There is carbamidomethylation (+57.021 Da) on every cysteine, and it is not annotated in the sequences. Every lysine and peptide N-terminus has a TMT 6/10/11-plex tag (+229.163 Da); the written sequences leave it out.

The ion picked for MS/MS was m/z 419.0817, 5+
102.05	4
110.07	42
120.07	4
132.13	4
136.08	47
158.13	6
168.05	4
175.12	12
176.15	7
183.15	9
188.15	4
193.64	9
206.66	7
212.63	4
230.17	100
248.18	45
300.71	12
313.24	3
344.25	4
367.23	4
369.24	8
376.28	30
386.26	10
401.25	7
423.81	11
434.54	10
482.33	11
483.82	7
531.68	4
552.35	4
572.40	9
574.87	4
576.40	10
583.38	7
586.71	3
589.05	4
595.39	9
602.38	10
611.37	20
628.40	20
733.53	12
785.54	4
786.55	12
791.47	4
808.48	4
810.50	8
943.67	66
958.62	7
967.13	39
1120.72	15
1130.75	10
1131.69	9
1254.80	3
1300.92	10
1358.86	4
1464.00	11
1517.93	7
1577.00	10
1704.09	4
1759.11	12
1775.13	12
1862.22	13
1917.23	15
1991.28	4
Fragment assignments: 376.28: y1 +K, 733.53: y2 +K, 423.81: y3(2+) +I, 943.67: y4 +P, 1300.92: y5 +K, 1464.00: y6 +Y, 531.68: y7(3+) +E, 193.64: b1(2+) +R, 628.40: b3 +LE, 791.47: b4 +Y, 574.87: b5(2+) +K, 1358.86: b7 +PI, 482.33: b2-17, 611.37: b3-17, 1131.69: b5-17, 136.08: immonium Y, 230.17: whole tag
Candidates:
- RLEYKPIKK [near certain]
Chemical formula: C87[13C]16H175N19[15N]4O21
Error: -1.4 ppm
Bond coverage: 8 of 8
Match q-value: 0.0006
Source protein: Pyruvate carboxylase, mitochondrial (PC, P11498)
Location: 31-39
Species: Homo sapiens

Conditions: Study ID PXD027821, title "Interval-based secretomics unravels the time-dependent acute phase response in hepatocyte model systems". The analysed material came from Homo sapiens. Sample conditions: material: secretome (cell culture supernatant). Peptides were produced with trypsin as the protease. Instrument = Q Exactive.